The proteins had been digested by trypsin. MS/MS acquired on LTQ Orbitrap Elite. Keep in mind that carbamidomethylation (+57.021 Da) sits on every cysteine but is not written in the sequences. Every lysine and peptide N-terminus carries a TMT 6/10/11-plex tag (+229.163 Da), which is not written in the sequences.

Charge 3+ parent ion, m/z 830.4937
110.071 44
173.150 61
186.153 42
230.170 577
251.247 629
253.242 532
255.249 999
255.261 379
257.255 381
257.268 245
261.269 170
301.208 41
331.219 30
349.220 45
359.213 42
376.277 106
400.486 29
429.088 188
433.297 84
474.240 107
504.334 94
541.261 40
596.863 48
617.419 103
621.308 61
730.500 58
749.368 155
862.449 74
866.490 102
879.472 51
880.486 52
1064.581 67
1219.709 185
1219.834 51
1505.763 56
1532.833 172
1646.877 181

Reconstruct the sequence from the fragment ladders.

In neutral form, the 3+ precursor at m/z 830.4937 has a mass of 2488.459 Da.

Here is the y series, read from the C-terminus and starting from water plus a proton (19.018):
y1 376.277: +357.259 = K(+229.16)
y2 433.297: +57.020 = G
y3 504.334: +71.037 = A
y4 617.419: +113.085 = L/I
y5 730.500: +113.081 = L/I
The last y ion falls 1758.97 short of MH+, which corresponds to a gap (residues unknown)

For the b series, read from the N-terminus and start from a proton (1.007):
b1 359.213: +358.206 = E with the terminal +229.16
b2 474.240: +115.027 = D
b3 621.308: +147.068 = F
b4 749.368: +128.060 = Q
b5 862.449: +113.081 = L/I
b6 1219.709: +357.260 = K(+229.16)
b? 1532.833: +313.124 = a gap (residues unknown)
b? 1646.877: +114.044 = N

The complement of y 730.500 lies 113.10 from b 1646.877: L/I

These singly charged ions give only part of the sequence: EDFQLK(313.124 Da)NLLLAGK. Mass does not tell L from I, so L stands for either.

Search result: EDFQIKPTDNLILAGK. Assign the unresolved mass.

The gap of 313.124 is PTD, calculated 313.127.
Its calculated mass is 2488.451 Da, and the precursor gives 2488.459.

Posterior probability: 0.99
Peak assignments:
- cleaved tag, 230.17
- a1, 331.22
- b1, 359.21
- y1, 376.28
- y2, 433.30
- b2, 474.24
- y3, 504.33
- int PTDNL, 541.26
- y4, 617.42
- b3, 621.31
- y5, 730.50
- b4, 749.37
- b5, 862.45
- b11++, 880.49
- b6, 1219.71
- b9, 1532.83
- b10, 1646.88